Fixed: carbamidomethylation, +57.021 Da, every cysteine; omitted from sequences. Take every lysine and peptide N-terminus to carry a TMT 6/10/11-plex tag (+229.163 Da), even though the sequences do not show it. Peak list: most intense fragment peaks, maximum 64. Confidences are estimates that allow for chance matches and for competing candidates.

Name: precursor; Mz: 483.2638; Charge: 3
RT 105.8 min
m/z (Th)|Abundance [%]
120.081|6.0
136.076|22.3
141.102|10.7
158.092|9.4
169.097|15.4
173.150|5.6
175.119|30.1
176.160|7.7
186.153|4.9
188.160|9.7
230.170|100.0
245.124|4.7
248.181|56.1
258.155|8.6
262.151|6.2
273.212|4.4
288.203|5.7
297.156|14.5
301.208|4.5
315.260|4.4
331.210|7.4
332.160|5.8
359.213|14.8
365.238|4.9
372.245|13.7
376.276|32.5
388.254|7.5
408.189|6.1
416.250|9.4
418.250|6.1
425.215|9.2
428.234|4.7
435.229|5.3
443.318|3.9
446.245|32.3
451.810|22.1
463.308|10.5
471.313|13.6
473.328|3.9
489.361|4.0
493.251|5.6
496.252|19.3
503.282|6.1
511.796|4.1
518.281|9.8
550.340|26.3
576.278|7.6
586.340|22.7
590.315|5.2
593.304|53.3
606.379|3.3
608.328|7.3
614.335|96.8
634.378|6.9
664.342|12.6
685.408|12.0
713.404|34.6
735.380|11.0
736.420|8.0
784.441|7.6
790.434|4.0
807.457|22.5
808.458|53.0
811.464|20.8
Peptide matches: {"ESPAVAAPAYSR": "99%"}
Mods: only the fixed ones
Precursor error: +1.8 ppm
Protein match: Heat shock protein beta-1 (HSPB1, P04792)
Observed mass: 1446.770 Da
Peptide ends: one end was not made by the enzyme
Labelled peaks: 230.170 is tag ion, 614.335 is b4, 593.304 is y5, 713.404 is b5, 446.245 is b2, 175.119 is y1, 586.340 is a4, 136.076 is Y immonium, 496.252 is y4, 169.097 is internal-PA, 359.213 is b1, 297.156 is y5++, 664.342 is y6, 685.408 is a5, 735.380 is y7, 141.102 is internal-PA-CO, 158.092 is y1-NH3, 425.215 is y3, 784.441 is b6, 576.278 is y5-NH3, 262.151 is y2, 408.189 is y3-NH3, 418.250 is a2, 332.160 is internal-PAY, 245.124 is y2-NH3, 428.234 is b2-H2O

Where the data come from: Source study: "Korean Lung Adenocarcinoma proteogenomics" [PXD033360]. The sample derives from Homo sapiens. Enzyme used for proteolysis: trypsin. The spectra come from Q Exactive, and fragmentation was by HCD.